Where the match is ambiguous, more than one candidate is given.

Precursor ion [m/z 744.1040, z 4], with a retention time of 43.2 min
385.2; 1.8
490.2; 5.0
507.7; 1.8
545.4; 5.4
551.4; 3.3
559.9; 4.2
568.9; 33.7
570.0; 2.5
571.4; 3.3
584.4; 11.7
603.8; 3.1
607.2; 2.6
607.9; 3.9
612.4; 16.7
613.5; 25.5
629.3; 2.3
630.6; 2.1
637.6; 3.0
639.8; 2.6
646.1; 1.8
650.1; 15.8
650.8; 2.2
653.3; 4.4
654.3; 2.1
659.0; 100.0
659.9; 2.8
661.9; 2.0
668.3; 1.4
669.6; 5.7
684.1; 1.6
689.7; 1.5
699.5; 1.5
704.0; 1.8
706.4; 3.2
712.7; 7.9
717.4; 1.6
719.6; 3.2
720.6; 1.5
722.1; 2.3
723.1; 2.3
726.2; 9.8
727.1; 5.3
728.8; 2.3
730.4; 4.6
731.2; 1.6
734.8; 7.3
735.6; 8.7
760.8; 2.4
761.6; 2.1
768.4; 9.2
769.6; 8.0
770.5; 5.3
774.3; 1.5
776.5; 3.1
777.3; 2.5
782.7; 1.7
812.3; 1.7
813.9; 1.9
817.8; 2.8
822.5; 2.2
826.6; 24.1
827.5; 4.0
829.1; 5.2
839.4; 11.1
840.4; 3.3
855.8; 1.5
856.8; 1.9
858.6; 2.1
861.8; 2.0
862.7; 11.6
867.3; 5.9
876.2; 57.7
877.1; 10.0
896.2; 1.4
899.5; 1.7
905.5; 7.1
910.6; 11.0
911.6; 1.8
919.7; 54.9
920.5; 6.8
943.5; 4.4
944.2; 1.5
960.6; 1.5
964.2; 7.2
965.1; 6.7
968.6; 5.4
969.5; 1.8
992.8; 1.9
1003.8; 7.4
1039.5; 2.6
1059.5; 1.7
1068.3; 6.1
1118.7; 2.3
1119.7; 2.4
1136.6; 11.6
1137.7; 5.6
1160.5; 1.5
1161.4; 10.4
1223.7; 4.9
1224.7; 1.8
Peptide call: LRDEDTKEESAYTLVSPAEADYTQNK
Conf.: secure
Chemical formula: C126H197N33O50
Calculated mass: 2972.3887 Da
Matched intensity: 48%
Order taken from the database: L1-D5, E8-L14, Q24-K26
Fragment matches:
* 490.2 = y(4)
* 653.3 = y(5) +Y
* 768.4 = y(6) +D
* 839.4 = y(7) +A
* 968.6 = y(8) +E
* 1039.5 = y(9) +A
* 1136.6 = y(10) +P
* 568.9 = y(10)(2+)
* 1223.7 = y(11) +S
* 629.3 = b(5)
* 730.4 = b(6) +T
* 858.6 = b(7) +K
* 826.6 = b(14)(2+)
* 876.2 = b(15)(2+) +V
* 584.4 = b(15)(3+)
* 919.7 = b(16)(2+) +S
* 613.5 = b(16)(3+)
* 1161.4 = b(21)(2+)
* 862.7 = b(23)(3+) +YT
* 910.6 = b(16)-18(2+)
* 612.4 = b(5)-17 or y(11)(2+)
* 654.3 = y(5) 13C
* 731.2 = b(6) 13C
* 969.5 = y(8) 13C
* 1137.7 = y(10) 13C
* 1224.7 = y(11) 13C

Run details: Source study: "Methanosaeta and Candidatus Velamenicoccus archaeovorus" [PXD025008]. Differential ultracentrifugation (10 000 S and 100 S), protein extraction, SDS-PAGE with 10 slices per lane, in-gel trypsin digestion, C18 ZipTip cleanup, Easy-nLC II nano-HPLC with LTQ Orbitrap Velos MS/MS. Recorded for this sample: run type: fraction series; organism: Methanosaeta and Candidatus Velamenicoccus archaeovorus (enrichment culture); material: cells; medium: methanogenic medium with limonene as carbon source; fraction: gel slice 10. Proteins were proteolysed with trypsin. Instrument: LTQ Orbitrap Velos (fragmentation by CID). MS2 resolution: low (0.5 m/z tolerance).